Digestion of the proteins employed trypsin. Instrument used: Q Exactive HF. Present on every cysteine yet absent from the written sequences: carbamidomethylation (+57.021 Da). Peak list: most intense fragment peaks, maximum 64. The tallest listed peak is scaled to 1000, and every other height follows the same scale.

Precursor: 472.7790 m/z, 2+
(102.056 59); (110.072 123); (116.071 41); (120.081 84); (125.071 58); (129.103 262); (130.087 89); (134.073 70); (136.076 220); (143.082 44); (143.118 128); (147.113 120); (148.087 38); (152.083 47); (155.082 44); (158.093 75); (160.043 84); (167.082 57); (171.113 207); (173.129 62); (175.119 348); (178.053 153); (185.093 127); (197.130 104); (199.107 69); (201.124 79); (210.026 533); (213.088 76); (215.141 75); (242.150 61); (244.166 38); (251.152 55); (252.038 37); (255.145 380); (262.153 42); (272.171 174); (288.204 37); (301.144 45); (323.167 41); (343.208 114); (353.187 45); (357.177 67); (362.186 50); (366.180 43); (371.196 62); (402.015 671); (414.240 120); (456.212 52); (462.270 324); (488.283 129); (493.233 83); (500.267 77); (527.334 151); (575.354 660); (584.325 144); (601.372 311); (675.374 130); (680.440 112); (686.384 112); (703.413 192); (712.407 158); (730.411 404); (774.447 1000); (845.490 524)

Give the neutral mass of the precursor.
943.543 Da; that is (m/z − 1.00728) times 2.

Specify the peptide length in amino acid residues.
Residue count: 9.

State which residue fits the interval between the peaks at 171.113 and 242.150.
Measured gap 71.037 versus residue mass 71.037: a match to alanine (A).

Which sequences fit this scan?
VAAQLTVSR
Conf.: 99%

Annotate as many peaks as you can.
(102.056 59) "?"; (110.072 123) "?"; (116.071 41) "?"; (120.081 84) "?"; (125.071 58) "?"; (129.103 262) "?"; (130.087 89) "?"; (134.073 70) "?"; (136.076 220) "?"; (143.082 44) "?"; (143.118 128) "a2+"; (147.113 120) "?"; (148.087 38) "?"; (152.083 47) "?"; (155.082 44) "?"; (158.093 75) "y1-NH3+"; (160.043 84) "?"; (167.082 57) "?"; (171.113 207) "b2+"; (173.129 62) "?"; (175.119 348) "y1+"; (178.053 153) "?"; (185.093 127) "?"; (197.130 104) "?"; (199.107 69) "?"; (201.124 79) "?"; (210.026 533) "?"; (213.088 76) "?"; (215.141 75) "?"; (242.150 61) "b3+"; (244.166 38) "?"; (251.152 55) "?"; (252.038 37) "?"; (255.145 380) "?"; (262.153 42) "y2+"; (272.171 174) "?"; (288.204 37) "?"; (301.144 45) "?"; (323.167 41) "?"; (343.208 114) "y3-H2O+"; (353.187 45) "b4-NH3+"; (357.177 67) "?"; (362.186 50) "?"; (366.180 43) "?"; (371.196 62) "?"; (402.015 671) "?"; (414.240 120) "y8-H2O++"; (456.212 52) "?"; (462.270 324) "y4+"; (488.283 129) "?"; (493.233 83) "?"; (500.267 77) "?"; (527.334 151) "?"; (575.354 660) "y5+"; (584.325 144) "?"; (601.372 311) "?"; (675.374 130) "?"; (680.440 112) "?"; (686.384 112) "y6-NH3+"; (703.413 192) "y6+"; (712.407 158) "?"; (730.411 404) "?"; (774.447 1000) "y7+"; (845.490 524) "y8+"

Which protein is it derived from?
Partial AB-hydrolase lipase domain-containing protein (CHLRE_12g541352v5, A0A2K3D712), residues 224 to 232.

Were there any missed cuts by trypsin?
No missed sites.